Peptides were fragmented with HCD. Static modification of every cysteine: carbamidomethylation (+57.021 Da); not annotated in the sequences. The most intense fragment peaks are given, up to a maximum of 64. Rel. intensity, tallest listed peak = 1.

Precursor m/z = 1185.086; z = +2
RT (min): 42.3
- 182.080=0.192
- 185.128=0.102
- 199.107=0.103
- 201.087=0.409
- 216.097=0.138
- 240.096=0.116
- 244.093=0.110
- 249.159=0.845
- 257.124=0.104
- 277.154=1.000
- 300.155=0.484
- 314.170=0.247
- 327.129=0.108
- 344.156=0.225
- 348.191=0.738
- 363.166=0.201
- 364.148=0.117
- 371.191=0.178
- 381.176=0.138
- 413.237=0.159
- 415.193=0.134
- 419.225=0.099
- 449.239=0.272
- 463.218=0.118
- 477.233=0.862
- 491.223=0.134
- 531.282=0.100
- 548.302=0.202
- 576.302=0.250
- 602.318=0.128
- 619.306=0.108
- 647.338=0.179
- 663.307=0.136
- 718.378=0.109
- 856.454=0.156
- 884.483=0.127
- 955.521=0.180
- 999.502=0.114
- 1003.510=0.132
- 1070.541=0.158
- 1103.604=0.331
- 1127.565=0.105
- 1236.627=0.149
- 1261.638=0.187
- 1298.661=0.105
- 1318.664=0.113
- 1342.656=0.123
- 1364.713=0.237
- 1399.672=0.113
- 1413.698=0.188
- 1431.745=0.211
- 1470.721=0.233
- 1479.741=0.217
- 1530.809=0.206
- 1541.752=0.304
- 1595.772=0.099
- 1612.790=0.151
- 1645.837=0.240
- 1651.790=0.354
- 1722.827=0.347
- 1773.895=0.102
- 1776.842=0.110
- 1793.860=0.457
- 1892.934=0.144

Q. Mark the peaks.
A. 182.080 -> y1; 381.176 -> y3; 1236.627 -> y11; 1364.713 -> y12; 1479.741 -> y13; 1651.790 -> y15; 1722.827 -> y16; 1793.860 -> y17; 1892.934 -> y18; 277.154 -> b2; 348.191 -> b3; 477.233 -> b4; 576.302 -> b5; 647.338 -> b6; 718.378 -> b7; 1261.638 -> b12; 1318.664 -> b13; 1431.745 -> b14; 1530.809 -> b15; 1645.837 -> b16; 1773.895 -> b17; 363.166 -> y3-H2O; 364.148 -> y3-NH3; 491.223 -> y4-H2O; 1776.842 -> y17-NH3; 249.159 -> a2; 449.239 -> a4; 185.128 -> internal LA; 201.087 -> internal AE; 216.097 -> internal QS; 244.093 -> internal DQ; 257.124 -> internal QQ; 300.155 -> internal AEV; 314.170 -> internal LAE; 344.156 -> internal QSQ; 371.191 -> internal AEVA; 413.237 -> internal LAEV; 415.193 -> internal SQQA

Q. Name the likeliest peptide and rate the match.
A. YLAEVAAGDDKKGIVDQSQQAY [99%]

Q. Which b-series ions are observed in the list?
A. b2, b3, b4, b5, b6, b7, b12, b13, b14, b15, b16 and b17.